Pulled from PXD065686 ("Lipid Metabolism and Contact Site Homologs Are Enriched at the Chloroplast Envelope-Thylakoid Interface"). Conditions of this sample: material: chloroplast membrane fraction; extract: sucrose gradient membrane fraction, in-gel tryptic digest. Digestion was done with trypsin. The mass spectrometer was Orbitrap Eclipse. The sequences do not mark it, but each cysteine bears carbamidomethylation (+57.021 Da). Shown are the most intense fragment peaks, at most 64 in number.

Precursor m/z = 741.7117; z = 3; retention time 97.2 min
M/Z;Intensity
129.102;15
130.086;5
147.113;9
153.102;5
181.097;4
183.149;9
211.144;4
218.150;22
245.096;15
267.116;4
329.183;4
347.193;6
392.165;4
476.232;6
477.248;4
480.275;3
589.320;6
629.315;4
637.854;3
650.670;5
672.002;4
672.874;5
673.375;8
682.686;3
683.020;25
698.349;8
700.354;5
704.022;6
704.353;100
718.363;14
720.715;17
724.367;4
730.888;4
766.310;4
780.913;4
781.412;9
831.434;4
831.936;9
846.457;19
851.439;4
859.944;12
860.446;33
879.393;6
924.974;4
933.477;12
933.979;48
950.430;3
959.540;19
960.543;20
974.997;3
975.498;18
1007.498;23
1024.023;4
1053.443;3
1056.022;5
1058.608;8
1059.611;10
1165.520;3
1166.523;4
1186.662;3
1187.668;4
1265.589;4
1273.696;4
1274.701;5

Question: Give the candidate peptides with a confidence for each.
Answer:
  LPM[Oxidation]FGTTDASQVLKELEEAK (confidence 99%)

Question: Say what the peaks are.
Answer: 129.102: y1-H2O | 130.086: y1-NH3 | 147.113: y1 | 183.149: a2 | 211.144: b2 | 218.150: y2 | 329.183: y3-H2O | 347.193: y3 | 392.165: internal PM[Oxidation]F | 476.232: y4 | 480.275: y8 2+ | 589.320: y5 | 672.874: y12 2+ | 673.375: y12 2+ isotope | 700.354: y6-H2O | 704.022: y19 3+ | 718.363: y6 | 780.913: y14 2+ | 831.434: y15 2+ | 846.457: y7 | 851.439: y16-NH3 2+ | 859.944: y16 2+ | 879.393: b8 | 924.974: y17-NH3 2+ | 933.477: y17 2+ | 950.430: b9 | 959.540: y8 | 960.543: y8 isotope | 1058.608: y9 | 1059.611: y9 isotope | 1165.520: b11 | 1166.523: b11 isotope | 1186.662: y10 | 1187.668: y10 isotope | 1273.696: y11 | 1274.701: y11 isotope